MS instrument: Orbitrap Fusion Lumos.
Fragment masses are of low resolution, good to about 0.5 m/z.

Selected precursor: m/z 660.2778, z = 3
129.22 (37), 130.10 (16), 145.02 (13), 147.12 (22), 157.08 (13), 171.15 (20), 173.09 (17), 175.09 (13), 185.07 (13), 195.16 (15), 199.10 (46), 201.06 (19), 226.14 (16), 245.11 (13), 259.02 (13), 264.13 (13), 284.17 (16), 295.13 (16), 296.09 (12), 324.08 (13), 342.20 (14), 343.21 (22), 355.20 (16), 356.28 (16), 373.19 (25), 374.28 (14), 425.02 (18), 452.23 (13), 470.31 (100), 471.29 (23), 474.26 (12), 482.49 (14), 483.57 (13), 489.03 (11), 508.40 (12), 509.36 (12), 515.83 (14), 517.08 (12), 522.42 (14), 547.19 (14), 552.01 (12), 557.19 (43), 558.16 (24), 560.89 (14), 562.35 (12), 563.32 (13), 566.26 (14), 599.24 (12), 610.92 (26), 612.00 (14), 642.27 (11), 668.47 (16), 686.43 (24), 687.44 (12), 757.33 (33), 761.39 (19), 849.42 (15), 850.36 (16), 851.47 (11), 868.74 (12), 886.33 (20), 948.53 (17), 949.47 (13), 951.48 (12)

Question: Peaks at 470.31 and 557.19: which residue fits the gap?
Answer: The gap comes to 86.88. The residue that fits is serine (S), residue mass 87.03.

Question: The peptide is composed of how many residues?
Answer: Its length is 17 residues.

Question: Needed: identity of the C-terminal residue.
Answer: K, lysine.

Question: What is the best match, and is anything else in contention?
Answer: TPS[Phospho]PKEEDEEAESPPEK (high)

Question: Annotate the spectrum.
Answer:
129.22: y1-H2O
147.12: y1
171.15: a2
199.10: b2
355.20: y3-H2O
373.19: y3
452.23: y4-H2O
470.31: y4
471.29: y4 isotope
508.40: y9(2+)
547.19: b9(2+)
557.19: y5
757.33: y7
849.42: b7
886.33: y8

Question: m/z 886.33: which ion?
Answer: It is y8 at m/z 886.33: the last 8 residues (EAESPPEK), charge 1+.

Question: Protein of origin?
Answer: Nuclear ubiquitous casein and cyclin-dependent kinase substrate 1 (Nucks1, Q80XU3), residues 202 to 218.

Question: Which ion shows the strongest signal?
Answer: At m/z 470.31 the ion is y4, which denotes the last 4 residues (PPEK), charge 1+.

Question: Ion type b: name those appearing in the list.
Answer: b2, b7 and b9.